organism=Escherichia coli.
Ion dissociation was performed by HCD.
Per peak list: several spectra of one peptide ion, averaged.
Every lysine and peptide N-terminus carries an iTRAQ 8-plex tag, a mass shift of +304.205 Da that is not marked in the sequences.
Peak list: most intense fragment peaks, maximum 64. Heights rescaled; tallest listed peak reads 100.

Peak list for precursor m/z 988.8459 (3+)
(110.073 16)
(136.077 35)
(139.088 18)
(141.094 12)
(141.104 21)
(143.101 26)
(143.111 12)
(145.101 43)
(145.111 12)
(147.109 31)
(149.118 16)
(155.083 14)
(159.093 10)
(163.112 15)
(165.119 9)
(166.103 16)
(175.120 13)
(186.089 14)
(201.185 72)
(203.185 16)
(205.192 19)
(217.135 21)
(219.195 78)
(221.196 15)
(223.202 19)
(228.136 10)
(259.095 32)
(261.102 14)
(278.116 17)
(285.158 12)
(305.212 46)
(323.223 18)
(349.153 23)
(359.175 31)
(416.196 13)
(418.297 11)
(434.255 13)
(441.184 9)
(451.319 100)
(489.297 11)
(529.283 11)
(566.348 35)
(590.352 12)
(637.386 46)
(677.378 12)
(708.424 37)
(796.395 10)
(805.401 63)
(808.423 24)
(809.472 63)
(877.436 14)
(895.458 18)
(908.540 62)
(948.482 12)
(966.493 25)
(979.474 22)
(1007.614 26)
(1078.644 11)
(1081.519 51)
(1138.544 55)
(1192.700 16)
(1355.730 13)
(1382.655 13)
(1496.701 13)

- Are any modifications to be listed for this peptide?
  No, nothing to report.

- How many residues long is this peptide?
  Number of residues: 23.

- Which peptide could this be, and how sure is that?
  1. PSTSMSADGPFNLYNAVVTAADK (prob. 99%)

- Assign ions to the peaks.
  - y1, 451.32
- y2, 566.35
- y3, 637.39
- y4, 708.42
- y5, 809.47
- y6, 908.54
- y7, 1007.61
- y8, 1078.64
- y9, 1192.70
- y10, 1355.73
- b2, 489.30
- b3, 590.35
- b4, 677.38
- b5, 808.42
- b6, 895.46
- b7, 966.49
- b8, 1081.52
- b9, 1138.54
- b11, 1382.66
- b12, 1496.70
- b6-H2O, 877.44
- b7-H2O, 948.48
- internal GP, 155.08
- internal NA, 186.09
- internal NL, 228.14
- internal YN, 278.12
- internal NAV, 285.16
- internal YNA, 349.15
- internal PFN, 359.18
- internal GPFN, 416.20
- imm Y, 136.08
- whole tag, 305.21

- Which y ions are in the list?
  y1, y2, y3, y4, y5, y6, y7, y8, y9 and y10.

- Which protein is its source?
  L-asparaginase 2 (ansB, P00805), residues 139 to 161.